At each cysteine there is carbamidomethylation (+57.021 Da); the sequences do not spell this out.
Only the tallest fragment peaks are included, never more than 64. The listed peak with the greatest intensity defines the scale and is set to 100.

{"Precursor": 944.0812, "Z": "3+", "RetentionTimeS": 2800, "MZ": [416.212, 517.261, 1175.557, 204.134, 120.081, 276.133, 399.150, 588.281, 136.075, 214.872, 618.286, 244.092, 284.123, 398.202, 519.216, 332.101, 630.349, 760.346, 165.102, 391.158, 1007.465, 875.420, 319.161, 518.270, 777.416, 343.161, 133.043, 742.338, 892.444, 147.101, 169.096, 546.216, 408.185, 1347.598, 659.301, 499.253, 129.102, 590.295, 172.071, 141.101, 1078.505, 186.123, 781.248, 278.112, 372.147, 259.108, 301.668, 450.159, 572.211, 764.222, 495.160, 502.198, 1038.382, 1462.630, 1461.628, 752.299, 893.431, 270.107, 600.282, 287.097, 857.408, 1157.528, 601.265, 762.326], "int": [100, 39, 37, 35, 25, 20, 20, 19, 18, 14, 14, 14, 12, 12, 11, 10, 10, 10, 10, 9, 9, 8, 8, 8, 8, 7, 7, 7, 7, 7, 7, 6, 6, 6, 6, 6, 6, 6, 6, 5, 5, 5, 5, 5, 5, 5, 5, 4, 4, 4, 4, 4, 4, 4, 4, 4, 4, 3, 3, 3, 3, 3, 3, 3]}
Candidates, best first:
1. FQDQVSGLCGNYNGDPADDFLTPDGK, 99%
Modified residues: only the fixed ones
Molecular formula: C121H176N32O45S
Calculated monoisotopic mass: 2829.2188 Da
Precursor mass error: +1.0 ppm
Matched intensity: 85%
Backbone bonds with an ion: 17 of 25
Annotated peaks: 416.212 y4, 517.261 y5, 1175.557 y11, 204.134 y2, 120.081 imm(F), 276.133 b2, 399.150 internal DPAD, 588.281 y11++, 136.075 imm(Y), 618.286 b5, 244.092 internal QD, 284.123 internal DPA, 398.202 y4-H2O, 519.216 b4, 332.101 internal CGN, 630.349 y6, 391.158 b3, 1007.465 y9, 875.420 b8, 319.161 y3, 777.416 y7, 343.161 internal DQV, 133.043 imm(C(cam)), 892.444 y8, 169.096 internal PA, 546.216 internal PADDF, 1347.598 y13, 659.301 internal PADDFL, 499.253 y5-H2O, 129.102 y1-H2O, 590.295 a5, 172.071 internal GN, 141.101 internal PA-CO, 1078.505 y10, 186.123 y2-H2O, 278.112 internal NY, 372.147 internal QDQ, 259.108 b2-NH3, 450.159 internal YNGD, 502.198 b4-NH3, 1462.630 y14 isotope, 1461.628 y14, 270.107 internal GDP, 600.282 b5-H2O, 287.097 internal NGD, 857.408 b8-H2O, 1157.528 y11-H2O, 601.265 b5-NH3

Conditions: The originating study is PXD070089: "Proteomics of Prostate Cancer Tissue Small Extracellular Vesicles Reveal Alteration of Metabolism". The analysed material came from Mus musculus. Sample details: material: prostate tissue small extracellular vesicles; extract: ultracentrifugation with iodixanol density cushion. Digestion of the proteins employed trypsin. Data were collected with HCD fragmentation on Q Exactive HF.